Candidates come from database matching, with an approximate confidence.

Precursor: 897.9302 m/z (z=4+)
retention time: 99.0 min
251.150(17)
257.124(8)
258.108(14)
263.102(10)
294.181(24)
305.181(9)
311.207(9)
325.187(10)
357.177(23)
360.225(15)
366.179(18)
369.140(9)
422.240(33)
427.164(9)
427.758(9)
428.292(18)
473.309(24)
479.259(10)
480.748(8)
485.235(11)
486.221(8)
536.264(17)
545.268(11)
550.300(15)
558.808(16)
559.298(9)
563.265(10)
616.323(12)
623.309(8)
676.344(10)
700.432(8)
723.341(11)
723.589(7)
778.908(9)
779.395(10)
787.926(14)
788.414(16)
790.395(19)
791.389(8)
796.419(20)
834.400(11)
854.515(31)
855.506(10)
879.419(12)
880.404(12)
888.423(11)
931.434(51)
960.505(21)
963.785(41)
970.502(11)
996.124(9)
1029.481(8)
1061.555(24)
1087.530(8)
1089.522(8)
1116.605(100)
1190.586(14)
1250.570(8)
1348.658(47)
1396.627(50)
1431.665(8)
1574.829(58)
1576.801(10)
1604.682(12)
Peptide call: LHDLHGDSITVGADGEK[Carboxymethyl]VDRPDDYEPPVQQEV 35%; else none of these 65%
Measured neutral mass: 3587.692 Da
Marked peaks:
- 251.150: b2
- 294.181: internal PPV
- 325.187: internal PVQ
- 357.177: y3-18
- 366.179: b3
- 422.240: internal PPVQ
- 479.259: b4
- 485.235: y4-18
- 486.221: y4-17
- 536.264: b10-18^2+
- 545.268: b10^2+
- 550.300: internal PPVQQ
- 616.323: b5
- 623.309: b12^2+
- 779.395: y7-17
- 796.419: y7
- 834.400: b23^3+
- 1029.481: b28^3+
- 1087.530: b20^2+
- 1089.522: b10
- 1250.570: y22^2+
- 1348.658: y24-18^2+
- 1431.665: b14

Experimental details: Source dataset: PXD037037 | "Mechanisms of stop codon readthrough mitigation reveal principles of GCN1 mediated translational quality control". Organisms in this study: Caenorhabditis elegans and Homo sapiens. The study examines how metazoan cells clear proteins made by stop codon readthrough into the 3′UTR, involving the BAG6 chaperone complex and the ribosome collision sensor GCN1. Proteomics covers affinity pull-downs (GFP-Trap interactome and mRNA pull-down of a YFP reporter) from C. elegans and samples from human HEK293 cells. Protein cleavage by trypsin. Instrument used: Q Exactive HF. Fragmentation used: HCD.